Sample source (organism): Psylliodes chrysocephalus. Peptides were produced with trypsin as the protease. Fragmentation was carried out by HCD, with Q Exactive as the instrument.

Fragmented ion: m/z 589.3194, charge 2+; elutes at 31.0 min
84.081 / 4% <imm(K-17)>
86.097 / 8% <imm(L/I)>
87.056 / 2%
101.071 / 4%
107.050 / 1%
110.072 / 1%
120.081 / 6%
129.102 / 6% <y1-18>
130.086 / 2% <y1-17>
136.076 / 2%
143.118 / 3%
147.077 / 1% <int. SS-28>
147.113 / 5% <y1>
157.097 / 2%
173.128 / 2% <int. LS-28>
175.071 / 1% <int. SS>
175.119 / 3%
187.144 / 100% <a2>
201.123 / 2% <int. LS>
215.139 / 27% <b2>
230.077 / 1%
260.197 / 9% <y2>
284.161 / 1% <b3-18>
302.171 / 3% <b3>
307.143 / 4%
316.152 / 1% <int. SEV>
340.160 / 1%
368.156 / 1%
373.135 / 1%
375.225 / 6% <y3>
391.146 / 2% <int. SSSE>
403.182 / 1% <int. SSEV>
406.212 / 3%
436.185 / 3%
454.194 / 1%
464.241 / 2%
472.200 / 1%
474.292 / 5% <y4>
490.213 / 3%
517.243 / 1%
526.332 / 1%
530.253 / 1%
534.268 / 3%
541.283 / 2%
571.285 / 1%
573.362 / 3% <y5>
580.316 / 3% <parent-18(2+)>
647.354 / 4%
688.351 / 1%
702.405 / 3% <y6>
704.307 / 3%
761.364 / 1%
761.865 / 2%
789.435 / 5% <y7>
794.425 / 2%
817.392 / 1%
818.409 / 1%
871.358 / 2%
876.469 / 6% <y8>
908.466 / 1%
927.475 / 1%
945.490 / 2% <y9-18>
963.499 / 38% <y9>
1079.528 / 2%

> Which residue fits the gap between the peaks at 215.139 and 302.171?
They sit 87.032 apart, and that matches serine (S) (residue mass 87.032).

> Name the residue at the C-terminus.
That is lysine (K).

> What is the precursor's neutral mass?
Multiplying (m/z − 1.00728) by 2 gives a neutral mass of 1176.624 Da.

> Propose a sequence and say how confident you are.
1. TLSSSEVVDLK	very high